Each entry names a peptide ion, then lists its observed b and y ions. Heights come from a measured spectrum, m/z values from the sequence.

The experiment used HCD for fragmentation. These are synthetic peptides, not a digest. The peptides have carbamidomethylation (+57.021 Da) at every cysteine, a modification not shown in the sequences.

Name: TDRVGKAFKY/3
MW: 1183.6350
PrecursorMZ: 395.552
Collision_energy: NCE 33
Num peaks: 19
182.08 100 y1
217.08 11 b2
310.18 67 y2
329.19 8 b6++
364.71 25 b7++
373.18 58 b3
438.24 11 b8++
457.24 28 y3
472.25 14 b4
484.79 11 y8++
502.29 42 b9++
528.28 25 y4
529.27 47 b5
542.30 19 y9++
656.38 8 y5
657.37 47 b6
713.40 6 y6
728.40 33 b7
875.47 25 b8

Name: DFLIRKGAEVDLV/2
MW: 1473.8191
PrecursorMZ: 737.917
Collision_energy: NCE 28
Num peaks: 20
231.17 9 y2
263.10 21 b2
376.19 17 b3
489.27 4 b4
515.79 8 b9++
550.33 2 y10++
565.32 19 b10++
606.87 6 y11++
622.84 100 b11++
645.37 6 b5
679.38 38 b12++
680.40 13 y12++
773.47 6 b6
830.46 6 y8
901.53 4 b8
986.56 4 y9
1030.57 8 b9
1099.65 4 y10
1129.64 6 b10
1244.66 8 b11

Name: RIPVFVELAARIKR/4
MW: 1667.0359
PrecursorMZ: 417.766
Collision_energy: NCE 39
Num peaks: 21
175.12 66 y1
184.13 2 b3++
270.19 100 b2
286.70 1 y4++
303.21 4 y2
322.22 6 y5++
357.74 20 y6++
367.25 6 b3
414.28 53 y7++
416.30 7 y3
466.31 87 b4
478.80 87 y8++
528.34 62 y9++
601.87 31 y10++
613.38 41 b5
651.41 1 y11++
712.45 3 b6
714.47 2 y6
827.56 2 y7
841.49 2 b7
956.60 1 y8

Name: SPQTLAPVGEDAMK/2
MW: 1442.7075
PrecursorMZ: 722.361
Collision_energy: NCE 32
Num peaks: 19
147.11 4 y1
185.09 11 b2
278.15 4 y2
313.15 7 b3
349.19 6 y3
414.20 17 b4
423.70 6 y8++
464.22 8 y4
527.28 7 b5
593.26 3 y5
598.32 8 b6
650.28 18 y6
678.85 5 y13++
749.35 5 y7
846.40 100 y8
917.44 61 y9
1030.52 23 y10
1131.57 24 y11
1259.63 6 y12

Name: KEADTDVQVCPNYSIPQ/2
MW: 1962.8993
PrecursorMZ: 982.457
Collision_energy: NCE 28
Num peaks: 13
147.08 8 y1
244.13 100 y2
357.21 2 y3
660.28 2 b6
759.35 4 b7
760.84 2 b13++
804.35 2 b14++
818.40 1 y7
887.41 3 b8
978.43 1 y8
986.48 10 b9
1146.51 9 b10
1720.78 2 b15

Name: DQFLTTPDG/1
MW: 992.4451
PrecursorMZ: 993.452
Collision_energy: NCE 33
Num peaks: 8
191.07 1 y2
244.09 100 b2
288.12 51 y3
389.17 19 y4
391.16 80 b3
504.25 9 b4
605.29 3 b5
706.34 1 b6

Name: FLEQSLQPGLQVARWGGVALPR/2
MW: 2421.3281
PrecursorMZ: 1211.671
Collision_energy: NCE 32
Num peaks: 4
261.16 25 b2
272.17 50 y2
788.96 25 y15++
1017.07 100 y19++

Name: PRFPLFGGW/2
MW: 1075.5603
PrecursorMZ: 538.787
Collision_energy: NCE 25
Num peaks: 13
205.10 91 y1
254.16 24 b2
262.12 53 y2
319.14 36 y3
401.23 22 b3
408.23 9 b7++
466.21 18 y4
611.37 43 b5
676.35 19 y6
758.43 71 b6
815.46 50 b7
823.41 13 y7
872.48 100 b8

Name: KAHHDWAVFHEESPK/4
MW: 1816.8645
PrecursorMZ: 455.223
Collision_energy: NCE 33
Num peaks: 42
147.11 47 y1
200.14 6 b2
237.63 9 b4++
244.17 100 y2
259.13 3 b6+++
295.15 15 y5++
331.20 42 y3
337.20 30 b3
363.67 65 y6++
388.19 12 b6++
410.54 3 y10+++
423.70 33 b7++
437.21 45 y7++
453.55 8 b11+++
460.24 33 y4
473.24 27 b8++
474.26 11 b4
486.74 18 y8++
494.57 14 y12+++
496.57 12 b12+++
522.26 35 y9++
525.58 6 b13+++
540.25 26 y13+++
546.77 8 b9++
557.93 8 b14+++
563.93 24 y14+++
589.28 88 y5
615.30 23 y10++
672.81 14 y11++
679.82 6 b11++
726.34 67 y6
741.34 30 y12++
744.34 6 b12++
787.86 3 b13++
846.40 11 b7
873.41 53 y7
945.47 14 b8
972.48 20 y8
1043.52 15 y9
1092.54 5 b9
1229.60 5 y10
1344.62 3 y11

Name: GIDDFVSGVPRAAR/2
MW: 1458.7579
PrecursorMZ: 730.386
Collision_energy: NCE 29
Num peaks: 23
171.11 6 b2
175.12 19 y1
246.16 2 y2
286.14 3 b3
317.19 4 y3
363.72 3 y7++
401.17 8 b4
407.24 6 y8++
456.77 5 y9++
530.31 100 y10++
548.24 7 b5
570.35 10 y5
587.82 81 y11++
645.33 11 y12++
647.30 4 b6
701.88 2 y13++
726.44 4 y7
734.34 1 b7
791.36 1 b8
813.47 10 y8
890.43 2 b9
912.54 4 y9
1285.65 6 b13

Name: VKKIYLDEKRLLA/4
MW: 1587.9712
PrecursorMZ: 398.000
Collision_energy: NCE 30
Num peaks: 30
203.14 11 y2
228.17 12 b2
235.18 4 b4++
300.71 15 y5++
316.22 1 y3
316.71 3 b5++
365.23 100 y6++
374.22 2 y9+++
422.75 28 y7++
425.26 10 b10+++
430.77 26 b7++
454.61 10 y11+++
462.95 2 b11+++
469.35 6 b4
472.32 24 y4
479.29 42 y8++
497.31 48 y12+++
500.65 5 b12+++
559.33 8 b9++
560.82 43 y9++
600.42 19 y5
617.36 32 y10++
632.41 5 b5
637.39 6 b10++
681.41 35 y11++
729.46 15 y6
844.49 27 y7
860.52 2 b7
957.57 11 y8
1120.64 7 y9

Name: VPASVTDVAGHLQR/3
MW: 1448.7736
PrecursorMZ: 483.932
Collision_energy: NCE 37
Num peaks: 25
175.12 22 y1
197.13 29 b2
268.17 5 b3
277.16 18 y4++
303.18 16 y2
305.67 13 y5++
341.19 18 y6++
355.20 7 b4
390.73 13 y7++
416.26 33 y3
448.24 7 y8++
498.76 26 y9++
548.30 7 y10++
591.81 10 y11++
610.34 79 y5
627.33 8 y12++
670.34 7 b7
681.38 100 y6
780.45 41 y7
895.47 38 y8
897.47 3 b10
996.52 64 y9
1095.59 6 y10
1182.62 7 y11
1253.66 3 y12

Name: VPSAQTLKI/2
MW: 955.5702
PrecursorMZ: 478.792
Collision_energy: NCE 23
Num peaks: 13
132.10 2 y1
197.13 7 b2
260.20 4 y2
413.25 2 b8++
429.26 100 y8++
474.33 2 y4
483.26 2 b5
602.39 1 y5
673.42 2 y6
697.39 6 b7
760.46 15 y7
825.48 2 b8
857.51 11 y8